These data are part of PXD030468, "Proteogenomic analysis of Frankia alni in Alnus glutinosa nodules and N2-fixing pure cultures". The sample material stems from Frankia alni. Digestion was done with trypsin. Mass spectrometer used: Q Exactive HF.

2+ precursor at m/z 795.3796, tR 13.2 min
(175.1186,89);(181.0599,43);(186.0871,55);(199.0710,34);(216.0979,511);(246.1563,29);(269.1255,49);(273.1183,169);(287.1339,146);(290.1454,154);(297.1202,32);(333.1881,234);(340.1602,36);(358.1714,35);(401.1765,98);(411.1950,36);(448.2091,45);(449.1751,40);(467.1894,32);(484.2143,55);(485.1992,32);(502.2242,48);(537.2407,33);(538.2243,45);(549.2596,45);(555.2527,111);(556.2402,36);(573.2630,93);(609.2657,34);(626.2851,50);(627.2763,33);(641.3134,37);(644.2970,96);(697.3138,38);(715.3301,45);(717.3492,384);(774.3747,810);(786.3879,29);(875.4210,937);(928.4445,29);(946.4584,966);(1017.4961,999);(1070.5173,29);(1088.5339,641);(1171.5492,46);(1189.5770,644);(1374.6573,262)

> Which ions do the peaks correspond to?
175.1186	y1
186.0871	internal QG
199.0710	b2-NH3
216.0979	b2
246.1563	y2
269.1255	internal GQT-H2O
273.1183	b3
287.1339	internal GQT
333.1881	y3
358.1714	internal GQTA
401.1765	b4
448.2091	y4
484.2143	b5-H2O
485.1992	b5-NH3
502.2242	b5
549.2596	y5
555.2527	b6-H2O
556.2402	b6-NH3
573.2630	b6
626.2851	b7-H2O
627.2763	b7-NH3
644.2970	b7
697.3138	b8-H2O
715.3301	b8
717.3492	y7
774.3747	y8
875.4210	y9
928.4445	y10-H2O
946.4584	y10
1017.4961	y11
1070.5173	y12-H2O
1088.5339	y12
1189.5770	y13
1374.6573	y15

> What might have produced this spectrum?
SQGQTAAATGPATDSAR
Probability: 0.99
Other contenders: none found